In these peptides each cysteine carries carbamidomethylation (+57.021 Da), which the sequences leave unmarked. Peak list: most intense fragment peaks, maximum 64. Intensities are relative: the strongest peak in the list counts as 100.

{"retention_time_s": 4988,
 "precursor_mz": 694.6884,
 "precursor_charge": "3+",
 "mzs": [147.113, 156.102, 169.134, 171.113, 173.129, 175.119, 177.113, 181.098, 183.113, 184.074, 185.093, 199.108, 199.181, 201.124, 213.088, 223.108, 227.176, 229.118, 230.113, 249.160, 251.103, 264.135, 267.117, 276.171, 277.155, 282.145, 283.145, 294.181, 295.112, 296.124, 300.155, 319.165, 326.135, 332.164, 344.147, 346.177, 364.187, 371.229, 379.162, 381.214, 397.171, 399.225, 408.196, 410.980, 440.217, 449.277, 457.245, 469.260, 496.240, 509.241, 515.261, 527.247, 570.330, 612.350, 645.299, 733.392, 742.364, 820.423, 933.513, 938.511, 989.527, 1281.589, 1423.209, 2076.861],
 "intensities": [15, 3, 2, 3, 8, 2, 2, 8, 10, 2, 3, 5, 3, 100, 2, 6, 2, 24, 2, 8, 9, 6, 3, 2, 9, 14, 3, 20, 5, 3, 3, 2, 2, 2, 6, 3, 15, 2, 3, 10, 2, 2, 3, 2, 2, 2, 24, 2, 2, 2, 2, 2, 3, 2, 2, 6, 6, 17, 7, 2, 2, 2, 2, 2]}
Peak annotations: 147.113 y1, 294.181 y2, 457.245 y3, 570.330 y4, 733.392 y5, 820.423 y6, 933.513 y7, 229.118 b2, 344.147 b3, 742.364 b7, 276.171 y2-H2O, 277.155 y2-NH3, 440.217 y3-NH3, 326.135 b3-H2O, 201.124 a2, 171.113 PT-CO internal, 181.098 PT-H2O internal, 185.093 DP-CO internal, 199.108 PT internal, 199.181 LL-CO internal, 213.088 DP internal, 223.108 SY-CO internal, 227.176 LL internal, 251.103 SY internal, 267.117 MY-CO internal, 282.145 PTT-H2O internal, 295.112 MY internal, 300.155 PTT internal, 332.164 TVM internal, 346.177 LSY-H2O internal, 364.187 LSY internal, 399.225 PTTV internal, 408.196 MYL internal, 527.247 SYIY internal
Proposed peptide: DLDPTTVMYLLSYIYFK - 0.99
Modifications: none; Calculated mass: 2081.0431 Da; Mass error: +0.1 ppm; Explained intensity: 78%; Backbone bonds with an ion: 10 of 16; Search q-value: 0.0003; Neutral mass: 2081.043 Da

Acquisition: Digest: trypsin. Run on Q Exactive, fragmented with HCD.